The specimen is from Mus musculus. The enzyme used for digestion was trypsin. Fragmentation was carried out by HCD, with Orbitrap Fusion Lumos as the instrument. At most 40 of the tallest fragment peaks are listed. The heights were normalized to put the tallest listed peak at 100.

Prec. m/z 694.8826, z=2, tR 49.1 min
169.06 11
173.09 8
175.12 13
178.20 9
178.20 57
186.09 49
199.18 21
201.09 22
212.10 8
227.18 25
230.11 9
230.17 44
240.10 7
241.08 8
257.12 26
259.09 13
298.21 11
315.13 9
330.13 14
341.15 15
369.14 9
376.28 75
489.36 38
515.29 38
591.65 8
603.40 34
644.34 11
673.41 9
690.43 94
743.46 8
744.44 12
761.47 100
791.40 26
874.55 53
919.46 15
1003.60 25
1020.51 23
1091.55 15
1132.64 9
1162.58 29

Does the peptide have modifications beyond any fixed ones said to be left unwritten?
Yes. Modification entry: a TMT 6/10/11-plex tag on K11.

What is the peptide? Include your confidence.
ANAEELASNLK(tmt) - 0.99

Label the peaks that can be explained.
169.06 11 b(2)-17
173.09 8 int(AE-28)
175.12 13 n/a
178.20 9 n/a
178.20 57 n/a
186.09 49 b(2)
199.18 21 n/a
201.09 22 int(AE)
212.10 8 n/a
227.18 25 n/a
230.11 9 n/a
230.17 44 cleaved tag
240.10 7 b(3)-17
241.08 8 int(EE-18)
257.12 26 b(3)
259.09 13 int(EE)
298.21 11 n/a
315.13 9 int(NAE)
330.13 14 int(AEE)
341.15 15 n/a
369.14 9 b(4)-17
376.28 75 y(1)
489.36 38 y(2)
515.29 38 n/a
591.65 8 n/a
603.40 34 y(3)
644.34 11 n/a
673.41 9 y(4)-17
690.43 94 y(4)
743.46 8 y(5)-18
744.44 12 y(5)-17
761.47 100 y(5)
791.40 26 n/a
874.55 53 y(6)
919.46 15 n/a
1003.60 25 y(7)
1020.51 23 n/a
1091.55 15 n/a
1132.64 9 y(8)
1162.58 29 n/a

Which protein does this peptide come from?
ATP-dependent RNA helicase DDX42 (Ddx42, Q810A7), residues 509 to 519.

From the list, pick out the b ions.
b2 and b3.

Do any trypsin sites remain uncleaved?
The peptide contains none.